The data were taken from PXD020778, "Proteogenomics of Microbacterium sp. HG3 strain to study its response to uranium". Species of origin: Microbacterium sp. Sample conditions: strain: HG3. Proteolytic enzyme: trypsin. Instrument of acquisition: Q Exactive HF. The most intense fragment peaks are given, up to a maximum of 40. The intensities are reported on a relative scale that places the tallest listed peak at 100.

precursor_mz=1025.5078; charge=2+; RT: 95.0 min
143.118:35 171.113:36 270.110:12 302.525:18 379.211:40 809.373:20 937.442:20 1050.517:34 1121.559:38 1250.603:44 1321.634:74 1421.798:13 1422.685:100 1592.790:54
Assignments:
ion	m/z
y3 +FGR	379.21
y7	809.37
y8 +Q	937.44
y9 +I	1050.52
y10 +A	1121.56
y11 +E	1250.60
y12 +A	1321.63
y13 +T	1422.69
y15 +GL	1592.79
b2 +AV	171.11
a2	143.12
Call: AVESAGLTAEAIQTVDDFGR
Confidence: very strong, 99%
Error: -0.2 ppm; Share of listed intensity explained: 92%; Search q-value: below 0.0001; Order not fixed by the main ion series: A1-V2, E3-A5, G6-L7, T14-D17, F18-R20